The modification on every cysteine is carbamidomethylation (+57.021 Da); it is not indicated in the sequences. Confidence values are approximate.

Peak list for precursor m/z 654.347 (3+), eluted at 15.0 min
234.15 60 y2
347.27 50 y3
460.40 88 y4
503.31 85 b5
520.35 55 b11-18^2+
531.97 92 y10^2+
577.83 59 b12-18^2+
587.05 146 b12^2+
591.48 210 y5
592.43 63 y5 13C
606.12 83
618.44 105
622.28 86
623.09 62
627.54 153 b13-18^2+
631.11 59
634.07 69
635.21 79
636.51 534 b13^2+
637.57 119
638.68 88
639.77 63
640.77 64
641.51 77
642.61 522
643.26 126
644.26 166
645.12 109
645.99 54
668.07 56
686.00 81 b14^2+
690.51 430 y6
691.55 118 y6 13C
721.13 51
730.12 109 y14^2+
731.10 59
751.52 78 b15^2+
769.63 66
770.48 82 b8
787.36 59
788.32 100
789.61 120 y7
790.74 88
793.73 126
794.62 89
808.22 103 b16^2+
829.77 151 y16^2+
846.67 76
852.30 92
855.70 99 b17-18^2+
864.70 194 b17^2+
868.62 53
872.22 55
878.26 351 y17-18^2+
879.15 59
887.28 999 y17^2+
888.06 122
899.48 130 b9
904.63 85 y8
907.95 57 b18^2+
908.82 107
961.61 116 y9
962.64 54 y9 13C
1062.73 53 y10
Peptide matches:
- STDAKPGLETGDVVMLLSK [99%]
Molecular formula: C84H145N21O30S
Backbone bonds with an ion: 14 of 18
Organism: Chlamydomonas reinhardtii
Measured neutral mass: 1960.019 Da

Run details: The sample derives from Chlamydomonas reinhardtii. The sample: material: cells; extract: anti-FLAG co-immunoprecipitate of CrCO-Venus-3xFLAG, in-gel digest. The digesting enzyme was trypsin. These are CID spectra acquired on LTQ Orbitrap. Low-resolution MS/MS; allow 0.5 m/z on fragment masses.